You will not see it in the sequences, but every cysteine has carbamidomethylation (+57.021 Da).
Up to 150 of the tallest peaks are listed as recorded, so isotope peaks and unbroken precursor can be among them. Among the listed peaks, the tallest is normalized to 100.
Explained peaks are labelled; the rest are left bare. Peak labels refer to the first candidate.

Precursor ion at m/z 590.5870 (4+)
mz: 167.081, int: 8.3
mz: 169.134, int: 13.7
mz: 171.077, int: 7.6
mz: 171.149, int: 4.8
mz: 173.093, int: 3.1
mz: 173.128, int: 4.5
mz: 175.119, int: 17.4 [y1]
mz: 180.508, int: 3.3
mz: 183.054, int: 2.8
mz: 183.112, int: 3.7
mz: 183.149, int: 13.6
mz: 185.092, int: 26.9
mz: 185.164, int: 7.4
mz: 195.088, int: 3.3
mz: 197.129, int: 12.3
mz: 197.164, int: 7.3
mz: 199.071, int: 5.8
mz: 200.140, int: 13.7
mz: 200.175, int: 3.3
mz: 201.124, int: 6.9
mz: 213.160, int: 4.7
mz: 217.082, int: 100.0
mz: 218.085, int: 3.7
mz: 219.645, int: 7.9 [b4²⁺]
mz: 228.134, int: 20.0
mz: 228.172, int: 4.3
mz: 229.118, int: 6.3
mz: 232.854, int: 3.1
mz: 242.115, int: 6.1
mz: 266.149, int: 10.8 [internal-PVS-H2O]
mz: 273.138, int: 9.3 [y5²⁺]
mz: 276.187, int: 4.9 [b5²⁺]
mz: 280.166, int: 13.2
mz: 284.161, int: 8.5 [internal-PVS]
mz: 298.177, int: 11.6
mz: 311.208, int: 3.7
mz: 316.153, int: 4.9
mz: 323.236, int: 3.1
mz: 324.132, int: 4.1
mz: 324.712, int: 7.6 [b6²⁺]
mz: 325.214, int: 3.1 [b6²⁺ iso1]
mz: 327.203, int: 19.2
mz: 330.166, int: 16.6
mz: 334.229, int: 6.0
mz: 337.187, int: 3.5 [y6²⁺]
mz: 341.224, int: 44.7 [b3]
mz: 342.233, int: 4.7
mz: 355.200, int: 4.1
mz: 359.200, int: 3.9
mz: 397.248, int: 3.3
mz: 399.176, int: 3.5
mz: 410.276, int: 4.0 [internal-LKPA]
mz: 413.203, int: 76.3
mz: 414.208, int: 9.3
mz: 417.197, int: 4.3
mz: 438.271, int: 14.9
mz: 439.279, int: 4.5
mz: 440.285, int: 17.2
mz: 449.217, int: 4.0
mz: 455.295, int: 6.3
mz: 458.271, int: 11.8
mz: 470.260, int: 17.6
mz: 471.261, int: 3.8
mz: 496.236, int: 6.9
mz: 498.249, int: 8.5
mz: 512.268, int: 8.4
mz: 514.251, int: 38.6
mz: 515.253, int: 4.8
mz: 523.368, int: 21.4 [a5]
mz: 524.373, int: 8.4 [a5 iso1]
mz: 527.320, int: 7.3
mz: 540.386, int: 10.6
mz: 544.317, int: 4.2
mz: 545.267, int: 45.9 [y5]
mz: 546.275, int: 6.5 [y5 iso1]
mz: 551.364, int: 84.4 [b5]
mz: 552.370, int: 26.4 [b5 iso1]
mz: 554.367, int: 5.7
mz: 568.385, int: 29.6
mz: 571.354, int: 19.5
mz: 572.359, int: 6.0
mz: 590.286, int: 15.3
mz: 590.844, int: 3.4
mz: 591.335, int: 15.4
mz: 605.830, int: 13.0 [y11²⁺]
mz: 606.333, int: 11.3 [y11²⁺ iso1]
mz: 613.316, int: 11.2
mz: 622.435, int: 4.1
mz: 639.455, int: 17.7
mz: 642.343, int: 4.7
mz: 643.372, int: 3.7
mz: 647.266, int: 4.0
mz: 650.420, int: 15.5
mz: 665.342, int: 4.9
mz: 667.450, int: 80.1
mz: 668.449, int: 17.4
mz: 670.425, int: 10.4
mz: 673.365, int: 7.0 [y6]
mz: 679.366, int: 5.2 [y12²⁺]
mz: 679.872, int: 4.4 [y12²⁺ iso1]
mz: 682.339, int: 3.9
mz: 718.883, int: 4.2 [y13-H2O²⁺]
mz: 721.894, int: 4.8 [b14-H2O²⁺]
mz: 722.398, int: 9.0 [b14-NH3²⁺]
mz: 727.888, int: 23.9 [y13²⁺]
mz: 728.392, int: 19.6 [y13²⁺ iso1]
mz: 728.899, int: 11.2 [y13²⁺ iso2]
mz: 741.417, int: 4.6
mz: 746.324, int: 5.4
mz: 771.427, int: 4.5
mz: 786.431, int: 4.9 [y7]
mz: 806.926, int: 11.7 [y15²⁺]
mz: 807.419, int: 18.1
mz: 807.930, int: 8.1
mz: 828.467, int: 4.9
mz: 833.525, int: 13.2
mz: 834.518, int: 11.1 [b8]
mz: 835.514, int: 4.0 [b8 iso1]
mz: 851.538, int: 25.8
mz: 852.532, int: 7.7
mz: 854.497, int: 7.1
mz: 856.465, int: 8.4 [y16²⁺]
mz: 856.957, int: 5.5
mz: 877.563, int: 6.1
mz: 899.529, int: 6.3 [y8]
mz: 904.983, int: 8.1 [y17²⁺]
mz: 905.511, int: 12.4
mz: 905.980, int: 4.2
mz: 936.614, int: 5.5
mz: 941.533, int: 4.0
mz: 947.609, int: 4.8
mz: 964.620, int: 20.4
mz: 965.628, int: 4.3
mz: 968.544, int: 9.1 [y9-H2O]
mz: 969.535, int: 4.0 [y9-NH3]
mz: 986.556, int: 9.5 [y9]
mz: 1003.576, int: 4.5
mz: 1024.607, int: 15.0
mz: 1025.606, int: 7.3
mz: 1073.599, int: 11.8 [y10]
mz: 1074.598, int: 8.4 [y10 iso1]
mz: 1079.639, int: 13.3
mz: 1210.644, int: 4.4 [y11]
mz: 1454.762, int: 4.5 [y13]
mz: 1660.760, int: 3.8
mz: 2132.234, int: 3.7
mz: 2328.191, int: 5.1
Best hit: RALPLPVSAPFHSSLLKPASDR
Probability correct: 99%
Alternatives: -
Chemical formula: C107H175N31O29; Calculated mass: 2358.3172 Da; Precursor mass error: +0.7 ppm; Matched intensity: 32%; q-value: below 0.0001; Protein's organism: Cupriavidus metallidurans; Order taken from the database: R1-L3, P18-D21

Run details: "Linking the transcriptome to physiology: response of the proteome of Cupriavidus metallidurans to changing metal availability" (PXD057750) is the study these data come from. organism=Cupriavidus metallidurans CH34. Ultrasonication, ultracentrifugation into soluble and membrane fractions, SP3 digestion with trypsin/Lys-C, C18 cleanup; 180 min nanoLC gradient, Orbitrap Exploris 480 with FAIMS, label-free. Sample details: medium: Tris-buffered mineral salt medium with sodium gluconate. Cleavage enzyme: trypsin. Instrument and fragmentation method: Orbitrap Exploris 480, HCD.